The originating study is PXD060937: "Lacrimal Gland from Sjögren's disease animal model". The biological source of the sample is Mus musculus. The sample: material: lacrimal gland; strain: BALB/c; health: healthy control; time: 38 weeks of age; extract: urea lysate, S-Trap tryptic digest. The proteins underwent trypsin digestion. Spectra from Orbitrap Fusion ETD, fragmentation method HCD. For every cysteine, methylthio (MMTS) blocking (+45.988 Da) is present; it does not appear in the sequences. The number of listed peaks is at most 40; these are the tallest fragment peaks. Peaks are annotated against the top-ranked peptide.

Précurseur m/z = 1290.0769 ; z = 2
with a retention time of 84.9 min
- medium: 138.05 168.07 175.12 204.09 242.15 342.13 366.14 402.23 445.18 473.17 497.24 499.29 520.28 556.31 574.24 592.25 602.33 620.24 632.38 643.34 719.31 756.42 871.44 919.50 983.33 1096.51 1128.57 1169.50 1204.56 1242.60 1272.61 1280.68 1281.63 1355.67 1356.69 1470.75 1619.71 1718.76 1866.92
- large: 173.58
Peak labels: b2 242.15; PED internal 342.13; y4 402.23; PEDM internal 473.17; y5 499.29; y6 556.31; PEDMF internal 620.24; y7 643.34; y8 756.42; y9 871.44; y11 1128.57; y21^2 1169.50; y12 1242.60; y13 1355.67; y15 1619.71; y16 1718.76
Potential peptides:
* IQPEDMFVCDINEQDISGPPASK: very strong, 99%
Mods: only the fixed ones | Formula: C109H171N27O39S3 | Precursor error: +0.1 ppm | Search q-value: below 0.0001 | Protein: Methylthioribulose-1-phosphate dehydratase (Apip, Q9WVQ5) | Residues: 67-89 | Organism: Mus musculus | Residues whose order the peaks leave open: I1-Q2, P3-F7, C9-D10, E13-Q14, P20-K23